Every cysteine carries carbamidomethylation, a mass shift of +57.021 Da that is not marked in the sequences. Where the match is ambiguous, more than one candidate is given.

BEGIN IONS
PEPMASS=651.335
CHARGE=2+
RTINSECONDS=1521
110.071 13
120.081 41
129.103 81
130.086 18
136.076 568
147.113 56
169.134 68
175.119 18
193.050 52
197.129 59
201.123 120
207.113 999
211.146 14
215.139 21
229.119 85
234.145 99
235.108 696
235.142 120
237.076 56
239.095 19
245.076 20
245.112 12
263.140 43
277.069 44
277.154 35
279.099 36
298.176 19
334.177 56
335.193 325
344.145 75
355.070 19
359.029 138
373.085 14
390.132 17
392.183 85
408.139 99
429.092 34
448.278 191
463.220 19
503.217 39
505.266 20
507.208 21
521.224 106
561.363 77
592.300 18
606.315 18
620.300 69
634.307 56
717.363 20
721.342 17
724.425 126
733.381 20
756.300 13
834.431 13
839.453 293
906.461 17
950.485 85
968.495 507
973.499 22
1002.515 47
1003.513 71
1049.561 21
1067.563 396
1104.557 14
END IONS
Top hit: AYVEDYLITSK (0.99)
Modifications: none
Theoretical neutral mass: 1300.6551 Da
Bonds covered: 9 of 10
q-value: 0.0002
Neutral mass: 1300.655 Da
Residues whose order the peaks leave open: A1-Y2
Fragment ions: 207.113 a2; 235.108 b2; 136.076 imm(Y); 968.495 y8; 1067.563 y9; 335.193 y3; 839.453 y7; 448.278 y4; 724.425 y6; 201.123 internal-VE-CO; 521.224 internal-EDYL; 234.145 y2; 408.139 internal-EDY; 229.119 internal-VE; 950.485 y8-H2O; 392.183 internal-YVE; 129.103 y1-H2O; 561.363 y5; 344.145 internal-VED; 197.129 internal-IT-H2O; 334.177 b3; 147.113 y1; 263.140 internal-YV; 279.099 internal-DY; 277.154 internal-YL; 215.139 internal-IT; 507.208 internal-YVED; 1049.561 y9-H2O; 505.266 internal-DYLI; 245.076 internal-ED; 463.220 b4; 130.086 y1-NH3; 390.132 internal-EDY-H2O

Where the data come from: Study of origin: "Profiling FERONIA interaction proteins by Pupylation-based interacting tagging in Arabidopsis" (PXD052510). The sample was sourced from Arabidopsis thaliana. The study profiles proteins interacting with the receptor kinase FERONIA in Arabidopsis using pupylation-based proximity tagging (PUP-IT) with FLAG-PupE enrichment. Protoplasts transiently expressing FER-PafA (or PafA alone) and seedlings or flowers of an estradiol-inducible PUP-IT FER transgenic line (estradiol versus DMSO) were analysed in triplicate. The sample: strain: Col-0; extract: anti-FLAG immunoprecipitation of pupylated proteins. The protease used was trypsin. Precursors were fragmented using HCD; instrument: Orbitrap Fusion Lumos.